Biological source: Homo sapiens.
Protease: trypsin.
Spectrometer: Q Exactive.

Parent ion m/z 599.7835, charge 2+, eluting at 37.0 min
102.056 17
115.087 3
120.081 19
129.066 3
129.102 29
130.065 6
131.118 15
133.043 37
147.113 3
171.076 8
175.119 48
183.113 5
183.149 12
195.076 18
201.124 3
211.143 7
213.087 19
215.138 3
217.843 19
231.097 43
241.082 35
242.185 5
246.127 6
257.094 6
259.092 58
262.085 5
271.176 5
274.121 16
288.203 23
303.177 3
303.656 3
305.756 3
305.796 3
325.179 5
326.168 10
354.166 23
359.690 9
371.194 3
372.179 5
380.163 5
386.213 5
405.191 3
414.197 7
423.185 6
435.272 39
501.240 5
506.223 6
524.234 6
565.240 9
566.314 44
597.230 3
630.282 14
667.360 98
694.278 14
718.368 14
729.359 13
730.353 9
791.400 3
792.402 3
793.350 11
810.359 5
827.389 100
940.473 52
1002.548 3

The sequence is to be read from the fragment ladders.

The neutral mass is 1197.552 Da for the 2+ precursor at m/z 599.7835.

y ladder as read from the C-terminus, with water plus a proton (19.018) as the base:
y1 175.119: +156.101 = R
y2 288.203: +113.084 = L/I
y3 435.272: +147.069 = F
y4 566.314: +131.042 = M
y5 667.360: +101.046 = T
y6 827.389: +160.029 = C(+57.02)
y7 940.473: +113.084 = L/I
Whole peptide (MH+) minus the last y ion: 258.09 = tentatively E + E

b ladder, read from the N-terminal end, beginning with a proton (1.007):
b2 259.092: +258.085 = tentatively E + E
b3 372.179: +113.087 = L/I

That gives [gap 258.085]LC[+57.0215]TMFLR; these steps do not settle the rest. Each L may be isoleucine.

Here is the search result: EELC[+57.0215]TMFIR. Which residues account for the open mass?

- EE: calculated 258.085, observed 258.085
Whole peptide: calculated 1197.552 Da, measured 1197.552.

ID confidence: very high, 99%
Fragment assignments: y1 at 175.12 | y2 at 288.20 | y3 at 435.27 | y4 at 566.31 | y5 at 667.36 | y6 at 827.39 | y6++ at 414.20 | y7 at 940.47 | b2 at 259.09 | b3 at 372.18 | y2-NH3 at 271.18 | y5-H2O++ at 325.18 | y6-NH3 at 810.36 | y6-H2O++ at 405.19 | b2-H2O at 241.08 | b3-H2O at 354.17 | a1 at 102.06 | a2 at 231.10 | internal-LC[+57.0215]-CO at 246.13 | internal-C[+57.0215]T at 262.09 | internal-LC[+57.0215] at 274.12 | internal-TMF at 380.16 | imm(F) at 120.08 | imm(C(cam)) at 133.04